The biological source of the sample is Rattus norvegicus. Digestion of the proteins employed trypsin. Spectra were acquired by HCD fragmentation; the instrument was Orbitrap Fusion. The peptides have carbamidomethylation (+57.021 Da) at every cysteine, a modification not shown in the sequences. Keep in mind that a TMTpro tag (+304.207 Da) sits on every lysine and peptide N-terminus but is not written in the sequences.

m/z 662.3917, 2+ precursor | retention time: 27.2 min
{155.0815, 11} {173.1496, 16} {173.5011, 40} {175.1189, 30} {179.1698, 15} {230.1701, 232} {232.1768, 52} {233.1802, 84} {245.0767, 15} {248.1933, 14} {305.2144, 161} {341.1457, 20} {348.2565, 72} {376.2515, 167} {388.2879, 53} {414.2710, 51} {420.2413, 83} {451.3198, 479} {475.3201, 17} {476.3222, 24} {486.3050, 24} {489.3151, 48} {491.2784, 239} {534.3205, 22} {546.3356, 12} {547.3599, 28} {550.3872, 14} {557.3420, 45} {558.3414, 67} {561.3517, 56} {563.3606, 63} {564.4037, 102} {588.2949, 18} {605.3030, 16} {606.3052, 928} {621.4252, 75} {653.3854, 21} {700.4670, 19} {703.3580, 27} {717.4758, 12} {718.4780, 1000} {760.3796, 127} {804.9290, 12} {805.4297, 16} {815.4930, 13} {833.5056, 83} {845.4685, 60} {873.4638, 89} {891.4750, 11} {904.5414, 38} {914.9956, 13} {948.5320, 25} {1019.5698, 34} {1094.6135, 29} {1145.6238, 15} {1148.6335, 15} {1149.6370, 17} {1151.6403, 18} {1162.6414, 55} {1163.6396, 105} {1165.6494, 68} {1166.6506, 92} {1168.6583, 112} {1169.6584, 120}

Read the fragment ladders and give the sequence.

Since the precursor at m/z 662.3917 has charge 2+, its neutral mass is 1322.769 Da.

y ions: C-terminus first, starting mass water plus a proton (19.018):
y1 451.3198: +432.3020 = K(+304.21)
y2 564.4037: +113.0839 = L/I
y3 621.4252: +57.0215 = G
y4 718.4780: +97.0528 = P
y5 833.5056: +115.0276 = D
y6 948.5320: +115.0264 = D
Gap from the last y ion to MH+: 375.24 = A with the terminal +304.21

Take a proton (1.007) as the start and read the b series from the N-terminus:
b1 376.2515: +375.2442 = A with the terminal +304.21
b2 491.2784: +115.0269 = D
b3 606.3052: +115.0268 = D
b4 703.3580: +97.0528 = P
b5 760.3796: +57.0216 = G
b6 873.4638: +113.0842 = L/I
Delta mass, final b ion to full peptide (MH+ minus water): 432.30 = K(+304.21)

For the matched peptide, ADDPGIK, the calculated mass is 1322.769 Da. Caveat: nothing in these steps tells L from I.

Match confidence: high
Peak identities: 451.3198 [y1]; 564.4037 [y2]; 621.4252 [y3]; 718.4780 [y4]; 833.5056 [y5]; 948.5320 [y6]; 376.2515 [b1]; 491.2784 [b2]; 606.3052 [b3]; 703.3580 [b4]; 760.3796 [b5]; 873.4638 [b6]; 700.4670 [y4-H2O]; 815.4930 [y5-H2O]; 588.2949 [b3-H2O]; 348.2565 [a1]; 845.4685 [a6]; 653.3854 [precursor-H2O 2+]; 155.0815 [int PG]; 305.2144 [intact tag]